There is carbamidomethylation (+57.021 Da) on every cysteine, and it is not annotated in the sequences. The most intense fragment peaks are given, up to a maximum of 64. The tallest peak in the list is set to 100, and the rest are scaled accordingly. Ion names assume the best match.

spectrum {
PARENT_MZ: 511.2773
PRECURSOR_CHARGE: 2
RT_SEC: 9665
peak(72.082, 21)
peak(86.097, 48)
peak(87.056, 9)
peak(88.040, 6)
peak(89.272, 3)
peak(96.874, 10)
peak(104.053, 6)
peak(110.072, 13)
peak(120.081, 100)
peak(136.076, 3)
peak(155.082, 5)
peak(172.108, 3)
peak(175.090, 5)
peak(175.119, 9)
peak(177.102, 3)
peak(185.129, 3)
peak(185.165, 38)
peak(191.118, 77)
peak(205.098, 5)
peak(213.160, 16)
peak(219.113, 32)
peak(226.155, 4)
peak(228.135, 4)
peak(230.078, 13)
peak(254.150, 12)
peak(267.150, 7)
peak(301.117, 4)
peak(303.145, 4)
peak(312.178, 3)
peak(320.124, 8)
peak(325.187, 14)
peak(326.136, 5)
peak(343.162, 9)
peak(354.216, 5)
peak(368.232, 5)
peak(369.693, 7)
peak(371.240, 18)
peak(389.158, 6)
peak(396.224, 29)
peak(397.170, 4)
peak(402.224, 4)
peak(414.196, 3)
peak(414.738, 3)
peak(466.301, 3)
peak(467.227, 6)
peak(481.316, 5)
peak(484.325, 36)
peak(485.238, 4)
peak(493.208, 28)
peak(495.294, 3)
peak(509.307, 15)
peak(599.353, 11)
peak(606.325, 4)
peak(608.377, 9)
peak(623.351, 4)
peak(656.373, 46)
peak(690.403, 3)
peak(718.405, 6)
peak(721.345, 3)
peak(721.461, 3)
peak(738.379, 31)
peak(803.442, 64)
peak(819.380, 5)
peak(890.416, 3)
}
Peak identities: [(175.119, "y1"), (371.240, "y3"), (484.325, "y4"), (599.353, "y5"), (656.373, "y6"), (803.442, "y7"), (402.224, "y7++"), (219.113, "b2"), (354.216, "y3-NH3"), (191.118, "a2"), (177.102, "FG-CO internal"), (205.098, "FG internal"), (320.124, "FGD internal"), (72.082, "imm. V"), (86.097, "imm. L/I"), (88.040, "imm. D"), (120.081, "imm. F")]
Assignment: AFFGDLPVR
Probability: 99%
Alternative assignments: nothing close
Monoisotopic mass: 1020.5393 Da
Intensity explained: 56%
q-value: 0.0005
Neutral mass: 1020.540 Da
Order not shown by the fragments: A1-F2, P7-V8

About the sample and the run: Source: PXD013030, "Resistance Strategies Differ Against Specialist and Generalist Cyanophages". Sample conditions: organism: Synechococcus; treatment: cyanophage infection. Proteolysis was carried out with trypsin. Which instrument and fragmentation? Q Exactive and HCD.